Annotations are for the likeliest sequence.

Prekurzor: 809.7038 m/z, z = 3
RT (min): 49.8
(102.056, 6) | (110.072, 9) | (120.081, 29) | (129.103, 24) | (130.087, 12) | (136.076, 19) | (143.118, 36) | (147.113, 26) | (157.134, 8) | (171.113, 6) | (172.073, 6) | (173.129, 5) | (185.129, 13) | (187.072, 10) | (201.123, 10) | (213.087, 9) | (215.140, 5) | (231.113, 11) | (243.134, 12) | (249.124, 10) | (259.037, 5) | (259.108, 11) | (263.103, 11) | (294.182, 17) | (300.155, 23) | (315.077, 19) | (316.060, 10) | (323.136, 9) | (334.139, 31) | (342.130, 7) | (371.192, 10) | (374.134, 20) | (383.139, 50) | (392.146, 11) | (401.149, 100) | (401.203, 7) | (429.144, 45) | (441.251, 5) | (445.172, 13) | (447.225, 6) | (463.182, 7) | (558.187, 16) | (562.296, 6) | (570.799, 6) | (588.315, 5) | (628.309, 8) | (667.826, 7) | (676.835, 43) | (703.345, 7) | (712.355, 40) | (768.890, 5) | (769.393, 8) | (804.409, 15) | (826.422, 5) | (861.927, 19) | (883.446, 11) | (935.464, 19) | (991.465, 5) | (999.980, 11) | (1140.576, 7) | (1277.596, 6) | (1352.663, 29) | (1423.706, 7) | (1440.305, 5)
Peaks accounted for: 147.113 y1 | 294.182 y2 | 441.251 y3 | 588.315 y4 | 826.422 y6 | 883.446 y7 | 1140.576 y9 | 570.799 y9^2 | 628.309 y10^2 | 1352.663 y11 | 676.835 y11^2 | 1423.706 y12 | 712.355 y12^2 | 768.890 y13^2 | 804.409 y14^2 | 861.927 y15^2 | 935.464 y16^2 | 999.980 y17^2 | 259.037 b2 | 316.060 b3 | 429.144 b4 | 558.187 b5 | 129.103 y1-18 | 130.087 y1-17 | 667.826 y11-18^2 | 703.345 y12-18^2 | 991.465 y17-17^2 | 401.149 a4 | 143.118 int GI-28 | 157.134 int AI-28 | 171.113 int GI | 185.129 int AI | 187.072 int DA | 213.087 int PD | 215.140 int IE-28 | 231.113 int TF-18 | 243.134 int IE | 249.124 int TF | 263.103 int FD | 300.155 int GIE | 334.139 int FDA | 342.130 int PDE | 371.192 int DAIA | 374.134 int EFD-18 | 392.146 int EFD | 447.225 int GIEF | 463.182 int EFDA | 102.056 immonium E | 110.072 immonium H | 120.081 immonium F | 769.393 y13^2 iso1
Peptide call: C[+39.9949]DGIEFDAIAPDEKGHTFFFK - more likely than not, 75%
Precursor neutral mass: 2426.090 Da

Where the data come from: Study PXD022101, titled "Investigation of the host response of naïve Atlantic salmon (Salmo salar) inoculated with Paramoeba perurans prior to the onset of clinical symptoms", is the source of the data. Taxon: Salmo salar. Sample details: material: blood serum. The digesting enzyme was trypsin. Instrument and fragmentation method: Q Exactive, HCD.